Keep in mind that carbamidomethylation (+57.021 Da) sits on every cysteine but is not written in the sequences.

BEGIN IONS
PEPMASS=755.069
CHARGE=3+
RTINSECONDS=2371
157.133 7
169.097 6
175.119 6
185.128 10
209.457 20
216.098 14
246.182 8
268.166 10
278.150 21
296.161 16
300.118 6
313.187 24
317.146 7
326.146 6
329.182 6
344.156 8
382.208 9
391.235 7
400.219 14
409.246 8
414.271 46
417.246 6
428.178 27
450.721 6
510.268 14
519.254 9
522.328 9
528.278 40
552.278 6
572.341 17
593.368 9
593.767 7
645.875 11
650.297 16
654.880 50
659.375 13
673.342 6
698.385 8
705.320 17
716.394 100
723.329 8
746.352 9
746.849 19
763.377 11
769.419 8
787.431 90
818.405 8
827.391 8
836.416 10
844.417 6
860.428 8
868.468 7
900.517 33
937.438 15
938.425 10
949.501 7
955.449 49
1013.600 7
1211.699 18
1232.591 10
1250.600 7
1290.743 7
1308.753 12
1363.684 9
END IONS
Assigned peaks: 716.394 = y(8) | 787.431 = y(9) | 654.880 = y(14)²⁺ | 955.449 = b(9) | 414.271 = y(4) | 528.278 = b(5) | 900.517 = y(10) | 428.178 = internal QPSD | 313.187 = b(3) | 1211.699 = y(13) | 572.341 = y(6) | 296.161 = b(3)-NH3 | 937.438 = b(9)-H2O | 400.219 = b(4) | 216.098 = internal QS | 510.268 = b(5)-H2O | 659.375 = y(7) | 1308.753 = y(14) | 645.875 = y(14)-H2O²⁺ | 268.166 = internal PAV | 938.425 = b(9)-NH3 | 185.128 = b(2) | 1232.591 = b(12)-H2O | 1363.684 = b(13) | 382.208 = b(4)-H2O | 522.328 = internal PPTLI | 593.368 = internal PPTLIA | 698.385 = y(8)-H2O | 409.246 = internal PPTL | 769.419 = y(9)-H2O | 246.182 = y(2) | 827.391 = b(8) | 344.156 = internal QSQ | 1290.743 = y(14)-H2O | 1013.600 = y(11) | 1250.600 = b(12) | 868.468 = y(18)²⁺ | 157.133 = a(2) | 300.118 = internal PSD | 329.182 = internal IAGS | 326.146 = internal QSQ-H2O | 169.097 = internal PA
Best hit: LAQSQPSDQPPTLIAGSGTPAVK
P(correct): 0.99
Alternative assignments: nothing close
Elemental formula: C98H163N27O34; Backbone bonds with an ion: 15 of 22; From protein: DNA ligase (lig, P73196); Organism: Synechocystis sp.; Observed mass: 2262.185 Da

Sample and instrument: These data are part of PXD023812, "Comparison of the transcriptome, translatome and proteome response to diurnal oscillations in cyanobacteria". Organism: Synechocystis sp. PCC 6803 substr. GT-I. Digestion enzyme: trypsin. Mass spectrometer Q Exactive HF, fragmentation HCD.